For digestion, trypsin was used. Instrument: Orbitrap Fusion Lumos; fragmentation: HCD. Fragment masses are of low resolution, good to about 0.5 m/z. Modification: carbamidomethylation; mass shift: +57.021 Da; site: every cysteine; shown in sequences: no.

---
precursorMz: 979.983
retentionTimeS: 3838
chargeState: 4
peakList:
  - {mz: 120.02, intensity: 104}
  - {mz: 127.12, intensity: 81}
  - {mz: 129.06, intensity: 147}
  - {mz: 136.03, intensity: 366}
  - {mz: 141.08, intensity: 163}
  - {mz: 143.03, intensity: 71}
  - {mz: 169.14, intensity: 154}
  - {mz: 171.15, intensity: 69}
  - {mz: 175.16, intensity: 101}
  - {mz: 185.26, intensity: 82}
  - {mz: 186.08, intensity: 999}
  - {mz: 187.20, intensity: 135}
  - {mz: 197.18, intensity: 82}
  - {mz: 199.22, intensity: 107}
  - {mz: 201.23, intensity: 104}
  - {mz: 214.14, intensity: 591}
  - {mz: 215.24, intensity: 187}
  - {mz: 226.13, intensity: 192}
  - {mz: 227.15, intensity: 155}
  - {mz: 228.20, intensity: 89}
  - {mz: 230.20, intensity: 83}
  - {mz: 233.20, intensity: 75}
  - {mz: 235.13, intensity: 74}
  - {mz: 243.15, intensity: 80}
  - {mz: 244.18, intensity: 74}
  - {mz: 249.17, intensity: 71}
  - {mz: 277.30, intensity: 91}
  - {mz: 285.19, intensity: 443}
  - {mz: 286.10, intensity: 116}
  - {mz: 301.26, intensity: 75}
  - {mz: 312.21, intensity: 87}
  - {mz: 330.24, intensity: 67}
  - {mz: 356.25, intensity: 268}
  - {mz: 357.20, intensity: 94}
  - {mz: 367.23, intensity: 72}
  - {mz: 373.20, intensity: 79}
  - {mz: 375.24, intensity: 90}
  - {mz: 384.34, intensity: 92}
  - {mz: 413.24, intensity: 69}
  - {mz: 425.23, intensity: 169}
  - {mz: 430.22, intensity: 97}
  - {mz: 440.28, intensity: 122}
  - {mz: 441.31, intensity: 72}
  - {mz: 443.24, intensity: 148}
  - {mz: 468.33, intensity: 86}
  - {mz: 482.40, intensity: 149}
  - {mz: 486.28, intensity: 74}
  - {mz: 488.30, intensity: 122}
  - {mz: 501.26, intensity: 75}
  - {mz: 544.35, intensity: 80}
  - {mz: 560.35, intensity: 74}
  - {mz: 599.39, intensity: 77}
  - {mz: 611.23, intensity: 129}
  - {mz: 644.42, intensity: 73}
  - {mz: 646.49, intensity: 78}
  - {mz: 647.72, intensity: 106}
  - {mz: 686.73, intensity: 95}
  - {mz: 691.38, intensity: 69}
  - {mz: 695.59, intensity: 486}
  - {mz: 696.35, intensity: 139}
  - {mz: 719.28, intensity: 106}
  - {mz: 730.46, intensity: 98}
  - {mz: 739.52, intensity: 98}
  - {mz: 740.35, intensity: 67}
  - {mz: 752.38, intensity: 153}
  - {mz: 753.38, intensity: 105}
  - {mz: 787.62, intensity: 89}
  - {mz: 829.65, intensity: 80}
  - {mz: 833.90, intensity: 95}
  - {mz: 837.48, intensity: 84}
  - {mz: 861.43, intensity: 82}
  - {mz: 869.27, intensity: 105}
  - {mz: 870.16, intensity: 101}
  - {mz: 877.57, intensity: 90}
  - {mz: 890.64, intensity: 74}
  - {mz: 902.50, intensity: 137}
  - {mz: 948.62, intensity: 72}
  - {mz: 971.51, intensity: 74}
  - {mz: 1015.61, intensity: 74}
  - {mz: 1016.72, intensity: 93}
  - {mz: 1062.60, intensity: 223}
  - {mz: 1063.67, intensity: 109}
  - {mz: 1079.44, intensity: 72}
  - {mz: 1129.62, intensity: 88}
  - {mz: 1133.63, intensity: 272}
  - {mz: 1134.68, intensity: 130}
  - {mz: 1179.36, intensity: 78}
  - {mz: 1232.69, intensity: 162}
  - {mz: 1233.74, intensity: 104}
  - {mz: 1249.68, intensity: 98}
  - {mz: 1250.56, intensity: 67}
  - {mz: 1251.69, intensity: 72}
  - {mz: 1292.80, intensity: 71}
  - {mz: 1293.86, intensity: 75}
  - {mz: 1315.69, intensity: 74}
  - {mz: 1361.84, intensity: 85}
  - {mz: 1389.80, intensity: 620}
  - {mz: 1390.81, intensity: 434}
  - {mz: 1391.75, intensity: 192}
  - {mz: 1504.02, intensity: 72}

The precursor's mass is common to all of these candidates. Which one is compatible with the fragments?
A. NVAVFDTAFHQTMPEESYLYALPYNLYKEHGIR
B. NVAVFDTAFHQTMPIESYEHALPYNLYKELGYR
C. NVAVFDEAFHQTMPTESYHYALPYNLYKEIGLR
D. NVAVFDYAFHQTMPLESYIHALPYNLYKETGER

Choice A, NVAVFDTAFHQTMPEESYLYALPYNLYKEHGIR. Count of matched b and y ions: 21 for A, 12 for B, 7 for C and 11 for D.

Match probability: 99%
Peaks accounted for: 175.16 [y1 +R], 482.40 [y4 +HGI], 611.23 [y5 +E], 739.52 [y6 +K], 902.50 [y7 +Y], 1015.61 [y8 +L], 1129.62 [y9 +N], 1292.80 [y10 +Y], 1389.80 [y11 +P], 695.59 [y11 2+], 787.62 [y13 2+ +AL], 1293.86 [y21 2+], 214.14 [b2 +NV], 285.19 [b3 +A], 384.34 [b4 +V], 646.49 [b6 +FD], 197.18 [b2-NH3], 367.23 [b4-NH3], 730.46 [b7-NH3], 186.08 [a2], 356.25 [a4], 120.02 [immonium F], 136.03 [immonium Y], 1390.81 [y11 isotope]